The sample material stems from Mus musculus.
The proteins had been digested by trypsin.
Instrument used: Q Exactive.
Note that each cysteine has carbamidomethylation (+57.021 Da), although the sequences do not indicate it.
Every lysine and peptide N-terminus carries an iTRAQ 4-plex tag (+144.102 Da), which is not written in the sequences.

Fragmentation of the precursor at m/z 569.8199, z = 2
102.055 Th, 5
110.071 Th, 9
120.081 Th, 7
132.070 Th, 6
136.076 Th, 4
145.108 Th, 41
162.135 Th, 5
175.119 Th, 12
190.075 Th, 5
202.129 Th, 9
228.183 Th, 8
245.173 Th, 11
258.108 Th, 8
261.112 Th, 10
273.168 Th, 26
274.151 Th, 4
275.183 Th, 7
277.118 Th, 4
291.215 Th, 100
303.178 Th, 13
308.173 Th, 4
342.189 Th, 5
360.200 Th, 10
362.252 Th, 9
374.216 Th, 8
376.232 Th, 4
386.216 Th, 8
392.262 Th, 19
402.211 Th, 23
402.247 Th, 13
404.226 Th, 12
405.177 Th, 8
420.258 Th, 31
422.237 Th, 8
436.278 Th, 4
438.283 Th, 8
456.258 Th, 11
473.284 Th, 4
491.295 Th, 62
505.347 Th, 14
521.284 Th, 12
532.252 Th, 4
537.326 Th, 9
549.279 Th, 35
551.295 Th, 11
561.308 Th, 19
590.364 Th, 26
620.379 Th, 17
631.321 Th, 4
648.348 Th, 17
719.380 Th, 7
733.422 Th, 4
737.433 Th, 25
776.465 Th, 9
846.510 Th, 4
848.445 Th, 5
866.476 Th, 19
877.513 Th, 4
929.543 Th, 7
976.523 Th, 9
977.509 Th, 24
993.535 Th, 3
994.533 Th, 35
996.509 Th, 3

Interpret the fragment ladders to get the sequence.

The precursor's neutral mass is 1137.625 Da, given m/z 569.8199 and charge 2+.

y series from the C-terminal end, starting value H2O + H+ (19.018):
y1 291.215: +272.197 = K(+144.10)
y2 420.258: +129.043 = E
y3 491.295: +71.037 = A
y4 590.364: +99.069 = V
y5 737.433: +147.069 = F
y6 866.476: +129.043 = E
Step from the last y ion to MH+: 272.16 = Q with the terminal +144.10

b series | from N-terminus | start H+ (1.007):
b1 273.168: +272.161 = Q with the terminal +144.10
b2 402.211: +129.043 = E
b3 549.279: +147.068 = F
b4 648.348: +99.069 = V
b5 719.380: +71.032 = A
What remains between the final b ion and the whole peptide (MH+, less water)? 401.24 = a gap that may be E + K(+144.10) (this step gives no order)

The peptide comes out as QEFVAEK, calculated mass 1137.627 Da.

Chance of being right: 99%
Annotation:
- 102.055: immonium E
- 120.081: immonium F
- 145.108: cleaved tag
- 245.173: a1
- 273.168: b1
- 277.118: int(EF)
- 291.215: y1
- 374.216: a2
- 402.211: b2
- 402.247: y2-H2O
- 420.258: y2
- 473.284: y3-H2O
- 491.295: y3
- 521.284: a3
- 532.252: b3-NH3
- 549.279: b3
- 561.308: parent-NH3^2+
- 590.364: y4
- 631.321: b4-NH3
- 648.348: b4
- 719.380: b5
- 737.433: y5
- 866.476: y6